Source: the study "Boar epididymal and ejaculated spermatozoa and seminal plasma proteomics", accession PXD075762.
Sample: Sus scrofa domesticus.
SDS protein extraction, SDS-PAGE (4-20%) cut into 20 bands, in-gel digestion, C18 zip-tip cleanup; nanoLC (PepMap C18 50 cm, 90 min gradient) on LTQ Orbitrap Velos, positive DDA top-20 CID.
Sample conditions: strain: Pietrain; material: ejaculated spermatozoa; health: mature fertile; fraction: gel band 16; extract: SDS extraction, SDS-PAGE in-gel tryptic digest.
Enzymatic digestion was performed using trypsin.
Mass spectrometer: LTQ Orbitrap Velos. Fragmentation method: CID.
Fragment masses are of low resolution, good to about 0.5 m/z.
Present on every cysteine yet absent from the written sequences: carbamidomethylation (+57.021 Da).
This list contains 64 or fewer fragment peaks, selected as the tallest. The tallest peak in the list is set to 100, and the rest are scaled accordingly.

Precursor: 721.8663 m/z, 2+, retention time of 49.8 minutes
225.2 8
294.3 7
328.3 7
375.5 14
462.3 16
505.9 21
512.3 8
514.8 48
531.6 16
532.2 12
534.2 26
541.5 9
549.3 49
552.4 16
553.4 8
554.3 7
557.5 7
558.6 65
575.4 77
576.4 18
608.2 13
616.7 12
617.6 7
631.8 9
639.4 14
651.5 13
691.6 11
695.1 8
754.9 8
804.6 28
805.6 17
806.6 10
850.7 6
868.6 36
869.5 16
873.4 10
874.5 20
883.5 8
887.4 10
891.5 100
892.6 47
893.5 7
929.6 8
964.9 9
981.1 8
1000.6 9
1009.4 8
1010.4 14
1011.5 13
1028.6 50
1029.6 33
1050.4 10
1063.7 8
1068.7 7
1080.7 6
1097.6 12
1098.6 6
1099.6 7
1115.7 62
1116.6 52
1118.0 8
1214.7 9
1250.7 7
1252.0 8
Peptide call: (+27.99)-SLVSHSNDLSSLR
Est. probability: 0.90
PTMs: formylation on the N-terminus
Molecular formula: C59H99N19O23
Monoisotopic mass: 1441.7161 Da
Precursor error: +1.3 ppm
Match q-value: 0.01
Measured neutral mass: 1441.718 Da
Peak assignments: y3 = 375.5, y4 = 462.3, y5 = 575.4, y7 = 804.6, y8 = 891.5, y9 = 1028.6, y9++ = 514.8, y10 = 1115.7, y10++ = 558.6, y11 = 1214.7, y11++ = 608.2, b3 = 328.3, b5 = 552.4, b6 = 639.4, b8 = 868.6, b10 = 1068.7, y5-H2O = 557.5, y8-NH3 = 874.5, y10-H2O = 1097.6, b5-H2O = 534.2, b8-H2O = 850.7, b12-H2O = 1250.7, y5 iso1 = 576.4, y7 iso1 = 805.6, b8 iso1 = 869.5, y8 iso1 = 892.6, y9 iso1 = 1029.6, y10 iso1 = 1116.6